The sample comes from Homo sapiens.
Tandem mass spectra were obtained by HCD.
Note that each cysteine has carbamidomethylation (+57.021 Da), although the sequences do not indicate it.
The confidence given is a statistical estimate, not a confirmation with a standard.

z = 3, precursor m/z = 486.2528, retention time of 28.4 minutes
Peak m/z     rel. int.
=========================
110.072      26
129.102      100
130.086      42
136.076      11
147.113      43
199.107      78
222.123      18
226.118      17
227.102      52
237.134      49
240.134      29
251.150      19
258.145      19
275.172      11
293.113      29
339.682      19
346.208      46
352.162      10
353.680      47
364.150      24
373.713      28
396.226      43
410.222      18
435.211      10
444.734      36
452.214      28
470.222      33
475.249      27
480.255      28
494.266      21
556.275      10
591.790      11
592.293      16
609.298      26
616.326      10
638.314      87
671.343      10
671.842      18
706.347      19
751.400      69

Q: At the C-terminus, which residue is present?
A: Lysine, symbol K.

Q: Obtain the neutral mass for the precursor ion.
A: Applying (m/z − 1.00728) × 3 yields 1455.737 Da.

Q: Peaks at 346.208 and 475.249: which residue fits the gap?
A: The gap comes to 129.041. The residue that fits is glutamate (E), residue mass 129.043.

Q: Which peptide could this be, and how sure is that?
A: PEKDVHIYEAQK (confident)

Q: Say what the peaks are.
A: 147.113: y1 +K | 275.172: y2 +Q | 346.208: y3 +A | 475.249: y4 +E | 638.314: y5 +Y | 751.400: y6 +I | 444.734: y7++ +H | 494.266: y8++ +V | 227.102: b2 +PE | 470.222: b4 +KD | 706.347: b6 +VH | 353.680: b6++ | 410.222: b7++ +I | 556.275: b9++ +YE | 591.790: b10++ +A | 129.102: y1-H2O | 130.086: y1-NH3 | 258.145: y2-NH3 | 671.343: y11-H2O++ | 671.842: y11-NH3++ | 452.214: b4-H2O | 199.107: a2 | 237.134: internal-VH | 251.150: internal-HI | 293.113: internal-YE | 352.162: internal-DVH | 364.150: internal-YEA | 480.255: internal-KDVH | 110.072: immonium H | 136.076: immonium Y | 592.293: b10++ M+1

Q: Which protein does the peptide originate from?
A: Protein N-lysine methyltransferase METTL21A (METTL21A, Q8WXB1), residues 200 to 211.

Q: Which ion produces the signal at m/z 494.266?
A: Ion: y8++. m/z: 494.266. Corresponds to the last 8 residues (VHIYEAQK), charge 2+.